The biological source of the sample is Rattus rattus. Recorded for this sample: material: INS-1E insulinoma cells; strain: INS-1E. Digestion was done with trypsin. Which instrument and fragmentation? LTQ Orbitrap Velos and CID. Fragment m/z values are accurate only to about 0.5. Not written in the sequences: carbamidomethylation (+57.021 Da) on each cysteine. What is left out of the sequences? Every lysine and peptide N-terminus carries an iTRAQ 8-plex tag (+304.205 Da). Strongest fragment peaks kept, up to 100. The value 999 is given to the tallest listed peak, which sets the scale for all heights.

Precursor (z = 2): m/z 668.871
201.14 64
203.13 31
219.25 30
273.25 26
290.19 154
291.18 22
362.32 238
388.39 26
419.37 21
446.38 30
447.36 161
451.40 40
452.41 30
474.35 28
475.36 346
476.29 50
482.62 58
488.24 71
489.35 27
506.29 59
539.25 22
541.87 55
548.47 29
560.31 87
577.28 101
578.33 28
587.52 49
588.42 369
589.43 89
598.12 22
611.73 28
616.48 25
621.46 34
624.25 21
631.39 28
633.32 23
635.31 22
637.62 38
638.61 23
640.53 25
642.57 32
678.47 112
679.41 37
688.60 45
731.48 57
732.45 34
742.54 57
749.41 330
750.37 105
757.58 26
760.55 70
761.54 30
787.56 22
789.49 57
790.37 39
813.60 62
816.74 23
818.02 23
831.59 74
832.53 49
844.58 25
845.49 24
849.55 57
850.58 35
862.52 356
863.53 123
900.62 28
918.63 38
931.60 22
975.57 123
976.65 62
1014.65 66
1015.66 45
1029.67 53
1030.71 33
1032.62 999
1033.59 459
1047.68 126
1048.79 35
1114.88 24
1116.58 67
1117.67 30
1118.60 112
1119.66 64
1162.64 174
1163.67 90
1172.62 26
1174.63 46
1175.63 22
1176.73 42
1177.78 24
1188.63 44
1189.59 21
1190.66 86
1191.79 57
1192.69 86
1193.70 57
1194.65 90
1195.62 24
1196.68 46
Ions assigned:
m/z 290.19: y2
m/z 362.32: b1
m/z 419.37: y3
m/z 447.36: a2
m/z 475.36: b2
m/z 476.29: b2 iso1
m/z 506.29: y4
m/z 560.31: y5-17 or a3
m/z 577.28: y5
m/z 578.33: y5 iso1
m/z 588.42: b3
m/z 589.43: b3 iso1
m/z 678.47: y6
m/z 679.41: y6 iso1
m/z 731.48: y7-18
m/z 742.54: b5-18
m/z 749.41: y7
m/z 750.37: y7 iso1
m/z 760.55: b5
m/z 761.54: b5 iso1
m/z 813.60: b6-18
m/z 831.59: b6
m/z 832.53: b6 iso1
m/z 862.52: y8
m/z 863.53: y8 iso1
m/z 900.62: b7-18
m/z 918.63: b7
m/z 975.57: y9
m/z 976.65: y9 iso1
m/z 1029.67: b8-18
m/z 1030.71: b8-18 iso1
m/z 1047.68: b8
m/z 1048.79: b8 iso1
m/z 1162.64: b9
m/z 1163.67: b9 iso1
Proposed peptide: GLLATASEDR (confidence 99%)
Modifications: only the fixed ones | Elemental formula: C49[13C]7H97N16[15N]O20 | Matched intensity: 50% | Protein: tRNA (34-2'-O)-methyltransferase regulator WDR6 (Wdr6, Q5XFW6) | Position in protein: 222-231 | Neutral mass: 1335.727 Da